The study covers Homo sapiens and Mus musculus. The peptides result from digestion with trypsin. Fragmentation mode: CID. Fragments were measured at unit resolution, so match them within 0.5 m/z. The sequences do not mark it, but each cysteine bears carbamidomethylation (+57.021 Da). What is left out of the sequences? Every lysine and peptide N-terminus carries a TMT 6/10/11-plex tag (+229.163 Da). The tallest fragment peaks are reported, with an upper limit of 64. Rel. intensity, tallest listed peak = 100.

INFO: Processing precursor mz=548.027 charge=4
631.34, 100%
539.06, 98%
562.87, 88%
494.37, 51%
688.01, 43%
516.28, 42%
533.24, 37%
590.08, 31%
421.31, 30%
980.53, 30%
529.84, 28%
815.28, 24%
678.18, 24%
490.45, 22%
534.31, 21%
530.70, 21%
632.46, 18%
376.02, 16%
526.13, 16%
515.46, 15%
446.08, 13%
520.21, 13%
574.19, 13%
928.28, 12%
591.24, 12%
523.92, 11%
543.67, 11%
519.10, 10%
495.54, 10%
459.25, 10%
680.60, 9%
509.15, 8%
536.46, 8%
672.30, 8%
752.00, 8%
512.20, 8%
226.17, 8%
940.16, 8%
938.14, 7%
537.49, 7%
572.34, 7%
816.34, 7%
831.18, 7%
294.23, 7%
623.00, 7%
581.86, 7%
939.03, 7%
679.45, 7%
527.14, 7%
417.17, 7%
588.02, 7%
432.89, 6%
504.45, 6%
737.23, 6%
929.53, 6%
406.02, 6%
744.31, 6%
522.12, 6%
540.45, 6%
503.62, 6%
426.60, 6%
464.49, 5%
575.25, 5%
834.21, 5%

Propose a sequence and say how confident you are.
  SESGPQLHHRPCPASSGR | 99%

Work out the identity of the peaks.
[(406.02, "y4"), (421.31, "y11^3"), (446.08, "b2"), (494.37, "y9^2"), (533.24, "b3 or b8^2"), (543.67, "parent-H2O^4"), (562.87, "y10^2"), (574.19, "y6"), (575.25, "y6+i"), (590.08, "b4"), (591.24, "b4+i"), (631.34, "y11^2"), (688.01, "y12^2"), (752.00, "y13^2"), (815.28, "b6"), (816.34, "b6+i"), (831.18, "y8"), (928.28, "b7")]

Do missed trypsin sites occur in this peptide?
No.

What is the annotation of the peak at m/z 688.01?
Assignment for m/z 688.01: y12^2, i.e. the last 12 residues (LHHRPCPASSGR), charge 2+.